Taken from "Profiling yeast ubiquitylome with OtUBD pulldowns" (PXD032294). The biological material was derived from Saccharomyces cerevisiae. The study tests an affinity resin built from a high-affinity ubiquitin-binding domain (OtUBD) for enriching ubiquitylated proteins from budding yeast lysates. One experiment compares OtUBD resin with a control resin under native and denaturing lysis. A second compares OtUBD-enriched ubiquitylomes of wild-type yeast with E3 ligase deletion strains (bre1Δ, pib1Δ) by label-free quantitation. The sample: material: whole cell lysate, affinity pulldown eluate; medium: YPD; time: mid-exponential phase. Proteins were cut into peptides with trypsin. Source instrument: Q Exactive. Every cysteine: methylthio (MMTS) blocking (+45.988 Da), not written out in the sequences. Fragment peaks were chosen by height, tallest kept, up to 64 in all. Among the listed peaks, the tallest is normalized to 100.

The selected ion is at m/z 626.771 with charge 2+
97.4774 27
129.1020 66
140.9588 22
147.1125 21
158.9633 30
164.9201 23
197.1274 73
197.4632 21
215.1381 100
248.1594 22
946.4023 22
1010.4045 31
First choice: EIDNEM(+15.99)EQTK (prob. 0.90)
Monoisotopic mass: 1251.5289 Da; Explained intensity: 52%; Bonds covered: 3 of 9; Protein: Bud site selection protein 4 (BUD4, P47136); Position in protein: 14-23; Organism: Saccharomyces cerevisiae
Fragment ions: 129.1020 (y1-H2O) | 147.1125 (y1) | 215.1381 (a2) | 248.1594 (y2) | 1010.4045 (y8)